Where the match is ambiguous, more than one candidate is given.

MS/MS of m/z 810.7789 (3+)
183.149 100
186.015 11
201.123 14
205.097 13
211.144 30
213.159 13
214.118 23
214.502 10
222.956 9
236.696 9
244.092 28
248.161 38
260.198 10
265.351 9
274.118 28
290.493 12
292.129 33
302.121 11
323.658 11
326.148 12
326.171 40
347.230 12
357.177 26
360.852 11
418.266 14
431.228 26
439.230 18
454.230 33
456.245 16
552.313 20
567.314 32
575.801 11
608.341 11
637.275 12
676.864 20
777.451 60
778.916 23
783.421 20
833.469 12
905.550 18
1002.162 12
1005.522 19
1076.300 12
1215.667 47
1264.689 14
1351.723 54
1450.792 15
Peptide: SLPIDQLVNVSGSSQKPVYAVTK
Confidence: 90%
Alternatives: -
Formula: C108H180N28O35 | Matched intensity: 47% | From protein: Peptide ABC transporter, permease protein, putative (CT1364, Q8KCP9) | Residues: 249-271 | Measured neutral mass: 2429.315 Da | Residues whose order the peaks leave open: S1-L2, P3-N9, G12-Q15, P17-Y19, T22-K23
Peak identities: 201.123 -> b2, 248.161 -> y2, 326.171 -> int(PID), 347.230 -> y3, 357.177 -> int(IDQ), 418.266 -> y4, 431.228 -> int(SSQK), 454.230 -> int(PIDQ), 456.245 -> int(DQLV), 552.313 -> y10-NH3++, 567.314 -> int(PIDQL), 777.451 -> y7, 905.550 -> y8, 1215.667 -> precursor++, 1264.689 -> y12, 1351.723 -> y13, 1450.792 -> y14

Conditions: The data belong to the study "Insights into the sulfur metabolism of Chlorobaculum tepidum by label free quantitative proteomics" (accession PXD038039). Taxonomy: Chlorobaculum tepidum TLS. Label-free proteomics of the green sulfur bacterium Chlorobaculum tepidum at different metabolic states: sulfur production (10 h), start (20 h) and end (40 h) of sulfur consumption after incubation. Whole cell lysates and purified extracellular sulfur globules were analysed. Recorded for this sample: material: whole cell lysate; time: 40 hours post incubation. Cleaved with trypsin. Method used for fragmentation: HCD.